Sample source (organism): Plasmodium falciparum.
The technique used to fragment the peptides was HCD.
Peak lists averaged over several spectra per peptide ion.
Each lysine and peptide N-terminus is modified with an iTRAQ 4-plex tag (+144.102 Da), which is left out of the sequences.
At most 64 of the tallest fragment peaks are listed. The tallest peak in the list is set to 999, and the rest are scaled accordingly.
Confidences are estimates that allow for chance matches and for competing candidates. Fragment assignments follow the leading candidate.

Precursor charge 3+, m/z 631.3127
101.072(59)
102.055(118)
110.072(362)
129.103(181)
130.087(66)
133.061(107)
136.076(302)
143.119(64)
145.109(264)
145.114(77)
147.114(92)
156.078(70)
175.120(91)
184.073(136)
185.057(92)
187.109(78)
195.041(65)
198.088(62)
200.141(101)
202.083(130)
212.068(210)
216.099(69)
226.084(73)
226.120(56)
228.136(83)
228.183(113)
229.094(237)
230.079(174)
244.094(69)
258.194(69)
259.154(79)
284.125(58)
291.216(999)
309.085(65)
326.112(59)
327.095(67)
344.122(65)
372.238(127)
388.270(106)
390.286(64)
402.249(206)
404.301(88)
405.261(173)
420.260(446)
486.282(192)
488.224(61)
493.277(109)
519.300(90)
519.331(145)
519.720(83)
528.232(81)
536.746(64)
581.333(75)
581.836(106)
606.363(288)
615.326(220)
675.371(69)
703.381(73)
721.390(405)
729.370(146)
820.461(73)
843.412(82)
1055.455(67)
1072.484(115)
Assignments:
291.22  y1
420.26  y2
721.39  y5
606.36  y4
145.11  tag ion
229.09  int NN
615.33  b4
402.25  y2-H2O
486.28  b3
230.08  int ND
729.37  b5
519.33  y3
202.08  int ND-CO
372.24  b2
102.06  Imm-E
1072.48  b8
843.41  b6
187.11  int SV
820.46  y6
703.38  y5-H2O
226.08  int NE-H2O
216.10  int NE-CO
258.19  b1
244.09  int NE
1055.46  b8-NH3
344.12  int NND
Sequence: INNENNNDVDSVEK
Chance of being right: 99%
PTMs: only the fixed ones; Molecular formula: C71[13C]6H126N22[15N]2O31; Calculated mass: 1890.9163 Da; Intensity explained: 56%; Bonds covered: 12 of 13